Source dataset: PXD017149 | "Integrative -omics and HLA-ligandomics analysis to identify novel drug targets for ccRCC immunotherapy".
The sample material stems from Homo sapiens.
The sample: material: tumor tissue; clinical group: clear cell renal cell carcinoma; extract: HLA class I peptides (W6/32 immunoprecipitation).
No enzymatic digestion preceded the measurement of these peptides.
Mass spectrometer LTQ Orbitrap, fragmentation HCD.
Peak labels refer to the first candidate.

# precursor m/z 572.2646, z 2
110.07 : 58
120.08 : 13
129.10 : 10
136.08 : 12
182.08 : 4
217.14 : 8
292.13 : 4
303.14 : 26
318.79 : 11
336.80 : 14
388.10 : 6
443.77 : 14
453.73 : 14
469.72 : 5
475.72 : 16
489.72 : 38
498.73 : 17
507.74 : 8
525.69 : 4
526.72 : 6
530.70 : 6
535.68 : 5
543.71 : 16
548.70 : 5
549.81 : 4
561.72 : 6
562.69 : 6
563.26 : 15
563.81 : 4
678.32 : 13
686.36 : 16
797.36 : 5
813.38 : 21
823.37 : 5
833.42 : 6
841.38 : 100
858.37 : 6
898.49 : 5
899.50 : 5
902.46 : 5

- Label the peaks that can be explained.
  303.14: y2 +HF, 858.37: y7, 507.74: y8++ +R, 678.32: b6, 841.38: b7 +Y, 489.72: b8++ +H, 823.37: b7-H2O, 813.38: a7, 563.26: precursor-H2O++, 292.13: int FSG, 110.07: immonium H, 120.08: immonium F, 136.08: immonium Y

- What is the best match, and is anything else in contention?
  1. ERFSGTYHF, probability 99%

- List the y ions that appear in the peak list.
  y2, y7 and y8.